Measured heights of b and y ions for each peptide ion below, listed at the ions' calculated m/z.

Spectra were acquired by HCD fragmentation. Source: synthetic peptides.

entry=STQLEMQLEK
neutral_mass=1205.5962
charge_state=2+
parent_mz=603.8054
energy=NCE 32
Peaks
147.113  58 "y1" | 189.087  41 "b2" | 276.155  34 "y2" | 317.146  32 "b3" | 389.239  39 "y3" | 430.230  13 "b4" | 445.736  1 "y7++" | 509.766  1 "y8++"
517.298  30 "y4" | 559.272  6 "b5" | 560.289  4 "y9++" | 648.339  56 "y5" | 690.313  2 "b6" | 777.381  100 "y6" | 818.371  2 "b7" | 890.465  96 "y7"
931.455  2 "b8" | 1018.524  35 "y8" | 1060.498  2 "b9" | 1119.571  2 "y9"

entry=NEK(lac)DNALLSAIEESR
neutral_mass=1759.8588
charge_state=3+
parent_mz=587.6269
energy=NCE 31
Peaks
175.119  54 "y1" | 262.151  42 "y2" | 317.164  15 "y5++" | 337.143  4 "b5++" | 352.682  1 "y6++" | 372.662  19 "b6++" | 391.194  23 "y3" | 396.198  2 "y7++"
429.204  11 "b7++" | 444.209  16 "b3" | 452.740  1 "y8++" | 485.746  4 "b8++" | 520.236  72 "y4" | 529.262  11 "b9++" | 559.236  4 "b4" | 621.322  7 "b11++"
633.320  44 "y5" | 673.279  20 "b5" | 704.357  33 "y6" | 744.316  77 "b6" | 791.389  100 "y7" | 857.400  17 "b7" | 904.473  32 "y8" | 1017.557  1 "y9"
1057.516  1 "b9" | 1088.595  1 "y10" | 1128.553  1 "b10"

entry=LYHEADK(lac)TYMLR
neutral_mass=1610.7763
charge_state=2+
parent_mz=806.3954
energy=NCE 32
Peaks
175.119  83 "y1" | 288.203  37 "y2" | 414.214  66 "b3" | 419.243  2 "y3" | 543.256  18 "b4" | 599.792  18 "y9++" | 614.293  7 "b5" | 662.798  3 "b10++"
668.322  73 "y10++" | 683.354  14 "y5" | 719.340  7 "b11++" | 729.320  1 "b6" | 749.853  28 "y11++" | 883.471  50 "y6" | 998.498  55 "y7" | 1030.484  8 "b8"
1069.535  100 "y8" | 1198.577  76 "y9" | 1335.636  62 "y10"

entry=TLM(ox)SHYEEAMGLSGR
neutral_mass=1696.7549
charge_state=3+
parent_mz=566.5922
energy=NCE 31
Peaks
175.119  72 "y1" | 215.139  25 "b2" | 216.632  1 "y4++" | 232.140  13 "y2" | 319.172  31 "y3" | 375.168  4 "b6++" | 432.257  14 "y4" | 439.689  8 "b7++"
489.278  100 "y5" | 504.211  14 "b8++" | 539.729  10 "b9++" | 620.318  42 "y6" | 625.285  12 "y11++" | 668.801  9 "y12++" | 691.356  20 "y7" | 733.818  5 "b13++"
742.319  29 "y13++" | 749.329  6 "b6" | 762.329  2 "b14++" | 820.398  18 "y8" | 878.371  4 "b7" | 949.441  14 "y9" | 1007.414  10 "b8" | 1078.451  16 "b9"
1112.504  2 "y10"

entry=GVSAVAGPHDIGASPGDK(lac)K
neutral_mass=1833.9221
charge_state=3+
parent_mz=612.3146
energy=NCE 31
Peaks
147.113  50 "y1" | 157.097  100 "b2" | 244.129  20 "b3" | 308.669  20 "y5++" | 315.166  11 "b4" | 347.229  55 "y2" | 416.214  1 "y8++" | 462.256  13 "y3"
519.277  10 "y4" | 542.293  4 "b7" | 598.799  2 "y11++" | 610.307  3 "b14++" | 616.330  45 "y5" | 639.346  1 "b8" | 647.325  5 "y12++" | 658.833  7 "b15++"
675.836  12 "y13++" | 703.362  19 "y6" | 711.355  47 "y14++" | 760.889  22 "y15++" | 776.405  4 "b9" | 796.407  9 "y16++" | 831.421  37 "y8" | 839.923  81 "y17++"
844.916  4 "b18++" | 889.458  6 "y18++" | 944.505  17 "y9" | 1004.516  2 "b11" | 1059.532  10 "y10" | 1132.575  1 "b13" | 1196.591  1 "y11" | 1350.665  1 "y13"

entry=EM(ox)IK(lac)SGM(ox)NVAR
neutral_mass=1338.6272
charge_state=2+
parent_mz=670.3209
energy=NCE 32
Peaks
175.119  13 "y1" | 246.156  16 "y2" | 277.085  40 "b2" | 332.166  1 "y6++" | 345.224  4 "y3" | 390.169  14 "b3" | 441.191  1 "b7++" | 459.267  8 "y4"
475.740  10 "y8++" | 532.282  7 "y9++" | 583.265  1 "b10++" | 590.285  2 "b4" | 606.303  6 "y5" | 663.324  32 "y6" | 677.317  1 "b5" | 750.356  100 "y7"
881.374  1 "b7" | 950.472  47 "y8" | 1063.556  21 "y9" | 1094.486  1 "b9"

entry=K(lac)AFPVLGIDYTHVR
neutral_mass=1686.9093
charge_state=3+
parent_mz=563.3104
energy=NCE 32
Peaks
175.119  43 "y1" | 206.127  3 "y3++" | 256.651  1 "y4++" | 258.644  2 "b4++" | 272.160  100 "b2" | 274.187  14 "y2" | 338.182  17 "y5++" | 364.721  8 "b6++"
393.231  25 "b7++" | 395.696  23 "y6++" | 411.246  24 "y3" | 419.229  89 "b3" | 452.238  7 "y7++" | 480.749  17 "y8++" | 507.287  1 "b9++" | 512.294  44 "y4"
516.282  7 "b4" | 537.291  21 "y9++" | 586.825  6 "y10++" | 615.350  35 "b5" | 635.351  49 "y11++" | 639.342  2 "b11++" | 675.357  70 "y5" | 708.885  16 "y12++"
728.434  13 "b6" | 757.406  17 "b13++" | 785.456  31 "b7" | 790.384  75 "y6" | 898.540  1 "b8" | 903.468  9 "y7" | 960.490  80 "y8" | 1013.567  5 "b9"
1073.574  59 "y9" | 1172.642  10 "y10" | 1269.695  3 "y11"

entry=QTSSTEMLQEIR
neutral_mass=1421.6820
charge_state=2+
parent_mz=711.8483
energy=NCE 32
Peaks
175.119  70 "y1" | 230.114  56 "b2" | 288.203  59 "y2" | 317.146  4 "b3" | 395.218  5 "y6++" | 404.178  2 "b4" | 417.246  28 "y3" | 510.263  8 "y8++"
545.304  61 "y4" | 634.268  1 "b6" | 658.388  72 "y5" | 765.308  2 "b7" | 789.429  75 "y6" | 918.471  65 "y7" | 1019.519  44 "y8" | 1106.551  46 "y9"
1193.583  100 "y10" | 1294.631  15 "y11"

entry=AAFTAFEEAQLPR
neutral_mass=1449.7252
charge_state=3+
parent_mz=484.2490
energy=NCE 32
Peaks
136.589  9 "y2++" | 143.081  38 "b2" | 175.119  80 "y1" | 193.132  2 "y3++" | 257.161  10 "y4++" | 272.172  100 "y2" | 290.150  13 "b3" | 292.679  1 "y5++"
385.256  75 "y3" | 391.198  15 "b4" | 462.235  17 "b5" | 495.256  1 "y8++" | 513.314  100 "y4" | 581.299  4 "y10++" | 584.352  69 "y5" | 609.303  8 "b6"
654.833  1 "y11++" | 713.394  51 "y6" | 738.346  10 "b7" | 842.437  28 "y7" | 867.388  8 "b8" | 938.425  2 "b9" | 989.505  15 "y8" | 1060.542  15 "y9"
1066.484  1 "b10" | 1161.590  2 "y10"

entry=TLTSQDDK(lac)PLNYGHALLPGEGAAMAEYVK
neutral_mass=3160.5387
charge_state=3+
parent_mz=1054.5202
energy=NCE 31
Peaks
147.113  17 "y1" | 215.139  73 "b2" | 246.181  5 "y2" | 316.187  29 "b3" | 403.219  2 "b4" | 409.245  9 "y3" | 470.234  9 "y9++" | 481.227  5 "b8++"
531.277  2 "b5" | 538.287  4 "y4" | 609.324  6 "y5" | 611.792  32 "y12++" | 646.304  10 "b6" | 668.334  1 "y13++" | 740.365  11 "y6" | 811.402  10 "y7"
821.889  1 "b14++" | 857.408  11 "b15++" | 882.439  12 "y8" | 913.950  9 "b16++" | 938.967  4 "y18++" | 939.460  10 "y9" | 961.447  6 "b8" | 970.492  4 "b17++"
995.988  2 "y19++" | 1019.018  1 "b18++" | 1052.530  4 "y20++" | 1058.500  2 "b9" | 1068.503  5 "y10" | 1101.057  50 "y21++" | 1125.525  10 "y11" | 1171.584  1 "b10"
1201.115  16 "y22++" | 1211.598  7 "b23++" | 1222.577  100 "y12" | 1258.628  27 "y23++" | 1312.637  1 "b25++" | 1316.142  13 "y24++" | 1335.661  9 "y13" | 1380.171  6 "y25++"
1423.687  8 "y26++" | 1448.690  10 "b12" | 1474.211  8 "y27++" | 1505.712  2 "b13" | 1519.782  6 "y15" | 1656.841  1 "y16" | 1713.863  2 "y17" | 1876.926  5 "y18"
1939.976  1 "b17" | 1990.969  1 "y19"

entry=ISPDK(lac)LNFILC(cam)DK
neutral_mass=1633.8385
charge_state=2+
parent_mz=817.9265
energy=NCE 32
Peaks
147.113  37 "y1" | 201.123  74 "b2" | 262.140  46 "y2" | 413.203  70 "b4" | 422.170  27 "y3" | 511.771  100 "y8++"

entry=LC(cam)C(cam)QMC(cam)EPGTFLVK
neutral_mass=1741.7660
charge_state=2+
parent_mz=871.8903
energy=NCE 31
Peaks
147.113  31 "y1" | 246.181  11 "y2" | 274.122  49 "b2" | 359.265  17 "y3" | 434.153  16 "b3" | 506.334  19 "y4" | 562.211  7 "b4" | 607.381  3 "y5"
655.318  5 "y11++" | 664.403  7 "y6" | 693.252  9 "b5" | 735.333  1 "y12++" | 761.456  100 "y7" | 815.348  3 "y13++" | 853.282  1 "b6" | 890.498  10 "y8"
982.325  3 "b7" | 1050.529  38 "y9" | 1181.569  24 "y10" | 1309.628  6 "y11" | 1384.515  2 "b11" | 1469.659  11 "y12"